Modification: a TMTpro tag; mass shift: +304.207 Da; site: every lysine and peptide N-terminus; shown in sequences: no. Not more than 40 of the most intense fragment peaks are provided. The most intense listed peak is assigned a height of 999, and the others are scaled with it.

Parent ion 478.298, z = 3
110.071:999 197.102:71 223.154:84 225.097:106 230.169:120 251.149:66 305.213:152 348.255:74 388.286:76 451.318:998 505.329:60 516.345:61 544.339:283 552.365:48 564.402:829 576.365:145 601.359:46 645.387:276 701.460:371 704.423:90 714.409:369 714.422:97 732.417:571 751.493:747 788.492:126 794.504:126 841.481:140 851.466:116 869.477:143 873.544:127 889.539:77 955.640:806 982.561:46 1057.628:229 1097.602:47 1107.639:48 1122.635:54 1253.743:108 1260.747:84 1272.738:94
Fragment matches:
m/z 451.32: y1+
m/z 564.40: y2+
m/z 701.46: y3+
m/z 788.49: y4+
m/z 889.54: y5+
m/z 1057.63: y7+
m/z 544.34: b3+
m/z 645.39: b4+
m/z 732.42: b5+
m/z 869.48: b6+
m/z 982.56: b7+
m/z 714.41: b5-H2O+
m/z 851.47: b6-H2O+
m/z 348.26: a1+
m/z 516.35: a3+
m/z 704.42: a5+
m/z 841.48: a6+
m/z 197.10: int SH-CO
m/z 223.15: int HL-CO
m/z 225.10: int SH
m/z 251.15: int HL
m/z 110.07: immonium H
m/z 305.21: intact tag
First choice: APATSHLK [near certain]
PTMs: only the fixed ones
Molecular formula: C52[13C]14H111N13[15N]4O17
Calculated mass: 1431.8695 Da
Source protein: Microtubule-associated protein (Map4, A0A0G2JFH2)
Neutral mass: 1431.872 Da

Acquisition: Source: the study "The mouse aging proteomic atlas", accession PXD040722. Derived from Mus musculus. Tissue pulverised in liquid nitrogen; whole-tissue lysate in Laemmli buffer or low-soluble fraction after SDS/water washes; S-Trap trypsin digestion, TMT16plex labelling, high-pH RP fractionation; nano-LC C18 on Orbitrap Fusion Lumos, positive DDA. Sample conditions: strain: C57BL/6J; genotype: wild type; mixed in run: ages 6, 15, 24 and 30 months. Peptides were produced with trypsin as the protease. Instrument for these spectra: Orbitrap Fusion Lumos.